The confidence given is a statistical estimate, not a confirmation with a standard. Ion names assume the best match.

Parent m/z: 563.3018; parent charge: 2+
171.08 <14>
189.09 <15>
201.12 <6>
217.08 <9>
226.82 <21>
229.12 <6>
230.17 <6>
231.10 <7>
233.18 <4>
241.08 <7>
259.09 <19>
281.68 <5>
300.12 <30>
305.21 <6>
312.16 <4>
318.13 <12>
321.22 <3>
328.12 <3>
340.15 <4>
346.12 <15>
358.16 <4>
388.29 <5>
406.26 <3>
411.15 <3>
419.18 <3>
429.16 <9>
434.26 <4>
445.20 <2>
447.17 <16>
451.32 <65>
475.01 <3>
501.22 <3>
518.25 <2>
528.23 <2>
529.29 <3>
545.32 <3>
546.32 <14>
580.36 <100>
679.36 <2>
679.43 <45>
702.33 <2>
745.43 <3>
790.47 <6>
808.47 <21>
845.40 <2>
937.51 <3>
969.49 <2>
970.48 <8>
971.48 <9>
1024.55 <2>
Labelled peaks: 451.32: y1 +K[TMTpro] | 580.36: y2 +E | 679.43: y3 +V | 808.47: y4 +E | 937.51: y5 +E | 1024.55: y6 +S | 189.09: b2 +TS | 318.13: b3 +E | 447.17: b4 +E | 790.47: y4-18 | 171.08: b2-18 | 300.12: b3-18 | 429.16: b4-18 | 528.23: b5-18 | 419.18: a4 | 201.12: internal EV-28 | 217.08: internal SE | 229.12: internal EV | 231.10: internal EE-28 | 241.08: internal EE-18 | 259.09: internal EE | 328.12: internal SEE-18 | 340.15: internal EEV-18 | 346.12: internal SEE | 358.16: internal EEV | 445.20: internal SEEV | 305.21: tag ion
Suggested sequence: TSEEVEK[TMTpro] (confidence 99%)
PTMs: a TMTpro tag on K7
Molecular formula: C41[13C]7H81N9[15N]2O19
Error: +0.4 ppm
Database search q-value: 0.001
Species: Bdellovibrio bacteriovorus

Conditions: For digestion, trypsin was used. Instrument for these spectra: Orbitrap Fusion Lumos.